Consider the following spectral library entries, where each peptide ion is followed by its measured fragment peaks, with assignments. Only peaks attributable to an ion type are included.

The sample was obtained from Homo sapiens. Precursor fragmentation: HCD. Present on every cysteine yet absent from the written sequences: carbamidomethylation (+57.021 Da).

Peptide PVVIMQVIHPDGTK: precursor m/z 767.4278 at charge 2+
110.072: 9% (imm H)
129.103: 7% (y1-H2O)
130.086: 4% (y1-NH3)
147.113: 7% (y1)
169.134: 69% (a2)
185.165: 8% (int. VI-CO)
197.129: 100% (b2)
199.144: 2% (int. VV)
213.160: 7% (int. VI)
228.134: 3% (int. QV)
260.108: 8% (int. MQ)
296.197: 87% (b3)
305.182: 16% (y3)
359.175: 7% (int. MQV)
371.156: 3% (int. PDGT)
373.190: 4% (int. IMQ)
381.287: 14% (a4)
409.282: 30% (b4)
420.211: 6% (y4)
472.260: 10% (int. VIMQ)
499.253: 7% (y5-H2O)
512.327: 2% (a5)
517.263: 65% (y5)
540.324: 10% (b5)
563.290: 5% (y10 2+)
619.833: 4% (y11 2+)
636.312: 11% (y6-H2O)
654.321: 30% (y6)
668.381: 14% (b6)
669.370: 16% (y12 2+)
866.475: 22% (y8)
880.528: 5% (b8)
976.516: 9% (y9-H2O)
977.509: 17% (y9-NH3)
994.532: 23% (y9)
1017.593: 6% (b9)
1107.566: 3% (y10-H2O)
1108.562: 3% (y10-H2O M+1)
1125.574: 46% (y10)
1220.642: 3% (y11-H2O)
1229.683: 3% (b11)
1238.663: 36% (y11)
1337.730: 22% (y12)
Certainty: 0.99

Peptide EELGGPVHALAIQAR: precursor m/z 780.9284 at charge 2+
110.071: 11% (imm H)
155.081: 2% (int. GP)
175.119: 14% (y1)
209.103: 4% (int. HA)
212.103: 3% (int. GGP)
231.097: 6% (a2)
241.082: 6% (b2-H2O)
246.156: 7% (y2)
254.149: 3% (int. GPV)
259.092: 33% (b2)
354.166: 6% (b3-H2O)
374.214: 20% (y3)
440.261: 29% (y8 2+)
487.299: 14% (y4)
538.322: 20% (y10 2+)
558.335: 36% (y5)
566.836: 15% (y11 2+)
595.344: 45% (y12 2+)
651.885: 56% (y13 2+)
671.419: 42% (y6)
742.455: 87% (y7)
771.922: 100% (precursor-H2O 2+)
791.400: 4% (a8)
801.389: 6% (b8-H2O)
819.400: 14% (b8)
879.514: 80% (y8)
890.434: 6% (b9)
1074.550: 5% (b11)
1075.639: 25% (y10)
1132.650: 12% (y11)
1187.638: 6% (b12)
1189.675: 28% (y12)
1302.764: 5% (y13)
Certainty: 0.99

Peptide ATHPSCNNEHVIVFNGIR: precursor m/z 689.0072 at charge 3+
110.071: 100% (imm H)
120.081: 8% (imm F)
133.043: 6% (imm C(cam))
145.097: 2% (a2)
175.119: 11% (y1)
209.139: 3% (int. HV-CO)
235.118: 8% (int. HP)
237.135: 2% (int. HV)
239.113: 5% (int. TH)
249.097: 2% (int. EH-H2O)
267.108: 4% (int. EH)
292.139: 17% (b3-H2O)
310.150: 20% (b3)
345.223: 3% (y3)
459.267: 3% (y4)
527.813: 2% (y9 2+)
574.729: 13% (b10 2+)
585.956: 3% (y15 3+)
606.337: 15% (y5)
624.264: 6% (b11 2+)
631.645: 4% (y16 3+)
680.803: 2% (b12 2+)
702.249: 4% (int. PSCNNE)
705.402: 19% (y6)
786.384: 5% (y13 2+)
818.487: 45% (y7)
820.897: 3% (y14-H2O 2+)
829.907: 8% (y14 2+)
869.428: 3% (y15-H2O 2+)
869.921: 11% (y15-NH3 2+)
878.433: 39% (y15 2+)
917.552: 18% (y8)
1011.386: 9% (b9)
1054.612: 9% (y9)
1183.649: 2% (y10)
Certainty: 0.99